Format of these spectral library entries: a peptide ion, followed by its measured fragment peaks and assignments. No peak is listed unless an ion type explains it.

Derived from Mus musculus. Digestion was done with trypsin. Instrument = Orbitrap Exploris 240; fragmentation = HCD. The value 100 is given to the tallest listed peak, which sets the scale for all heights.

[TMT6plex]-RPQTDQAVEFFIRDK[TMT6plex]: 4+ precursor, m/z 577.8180
1254.64 [9] (b(9))
1183.65 [4] (y(7))
1166.62 [3] (y(7)-NH3)
1125.60 [6] (b(8))
1054.60 [4] (y(6))
1026.53 [14] (b(7))
1009.51 [6] (b(7)-NH3)
962.50 [5] (y(14)(2+)+i)
962.00 [4] (y(14)(2+))
955.50 [5] (b(6))
938.47 [3] (b(6)-NH3)
890.51 [8] (y(5)-NH3)
849.44 [7] (y(12)(2+))
827.44 [9] (b(5))
810.42 [11] (b(5)-NH3)
798.92 [8] (y(11)(2+))
790.41 [3] (y(11)-NH3(2+))
774.89 [5] (b(11)(2+))
743.45 [18] (y(4)-NH3)
741.41 [26] (y(10)(2+))
732.89 [20] (y(10)-NH3(2+))
732.40 [4] (y(10)-H2O(2+))
701.36 [23] (b(10)(2+))
695.39 [5] (b(4)-NH3)
677.38 [23] (y(9)(2+))
645.33 [7] (b(14)(3+)+i)
645.00 [5] (b(14)(3+))
641.86 [25] (y(8)(2+))
630.37 [28] (y(3)-NH3)
627.83 [74] (b(9)(2+))
594.35 [16] (b(3)-NH3)
592.33 [24] (y(7)(2+))
583.32 [4] (y(7)-H2O(2+))
573.56 [9] (p-NH3(4+))
563.31 [35] (b(8)(2+))
527.81 [33] (y(6)(2+))
513.77 [36] (b(7)(2+))
505.26 [5] (b(7)-NH3(2+))
491.29 [25] (y(2))
483.32 [16] (b(2))
478.25 [34] (b(6)(2+))
466.29 [3] (b(2)-NH3)
454.27 [6] (y(5)(2+))
414.23 [100] (b(5)(2+))
386.27 [5] (b(1))
376.27 [23] (y(1))
372.23 [4] (y(4)-NH3(2+))
348.20 [4] (b(4)-NH3(2+))
244.09 [4] (int DQ)
230.17 [27] (tag ion)
226.12 [5] (int PQ)
171.11 [3] (int AV)
143.12 [3] (int AV-CO)
120.08 [63] (Imm-F)
112.09 [3] (Imm-R-NH3)
Reliability: 99%